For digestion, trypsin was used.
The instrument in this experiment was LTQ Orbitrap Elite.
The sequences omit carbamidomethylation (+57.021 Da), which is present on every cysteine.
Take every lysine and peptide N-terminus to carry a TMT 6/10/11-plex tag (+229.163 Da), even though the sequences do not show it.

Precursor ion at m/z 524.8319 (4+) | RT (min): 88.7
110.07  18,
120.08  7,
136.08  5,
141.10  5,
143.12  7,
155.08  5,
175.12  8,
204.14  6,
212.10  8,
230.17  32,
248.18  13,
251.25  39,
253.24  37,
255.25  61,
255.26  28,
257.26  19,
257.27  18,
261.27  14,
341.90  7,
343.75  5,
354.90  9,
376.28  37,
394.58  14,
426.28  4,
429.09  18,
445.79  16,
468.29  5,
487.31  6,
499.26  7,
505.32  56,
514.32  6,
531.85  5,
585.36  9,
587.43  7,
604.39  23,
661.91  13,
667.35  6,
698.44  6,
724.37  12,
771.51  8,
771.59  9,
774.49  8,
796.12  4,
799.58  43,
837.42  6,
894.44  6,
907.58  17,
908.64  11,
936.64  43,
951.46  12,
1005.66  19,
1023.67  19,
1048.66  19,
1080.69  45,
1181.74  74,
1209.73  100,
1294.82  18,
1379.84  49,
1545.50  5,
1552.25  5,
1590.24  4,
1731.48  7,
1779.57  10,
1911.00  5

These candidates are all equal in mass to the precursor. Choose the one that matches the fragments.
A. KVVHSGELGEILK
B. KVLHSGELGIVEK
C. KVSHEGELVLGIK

B (KVLHSGELGIVEK). Count the b and y ions that match: 3 for A, 14 for B and 3 for C.

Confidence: 0.99
Fragment annotation:
y1 +K: 376.28
y2 +E: 505.32
y3 +V: 604.39
y5 +GI: 774.49
b1 +K: 587.43
b2^2 +V: 343.75
b3 +L: 799.58
b4 +H: 936.64
b5 +S: 1023.67
b5^3: 341.90
b6 +G: 1080.69
b7 +E: 1209.73
b8^2 +L: 661.91
b9 +G: 1379.84
y2-H2O: 487.31
b5-H2O: 1005.66
b6-H2O^2: 531.85
a3: 771.59
a4: 908.64
a7: 1181.74
prec^2: 1048.66
H immonium: 110.07
intact tag: 230.17